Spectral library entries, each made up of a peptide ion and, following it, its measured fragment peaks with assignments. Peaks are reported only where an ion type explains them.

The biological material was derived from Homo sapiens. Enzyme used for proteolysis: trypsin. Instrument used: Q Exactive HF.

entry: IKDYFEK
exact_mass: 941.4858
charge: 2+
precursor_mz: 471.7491
mz: [84.045,84.081,86.097,101.108,120.081,129.102,130.086,136.076,147.113,242.186,258.144,276.157,406.693,415.206,423.225,426.164,586.282,701.312,829.404]
ab: [8,48,55,3,6,100,9,12,20,2,3,6,5,9,7,2,7,20,7]
ion: ["immonium E-H2O","immonium K-NH3","immonium L/I","immonium K","immonium F","y1-H2O","y1-NH3","immonium Y","y1","b2","y2-H2O","y2","y6-NH3++","y6++","y3","DYF internal","y4","y5","y6"]
Probability correct: 99%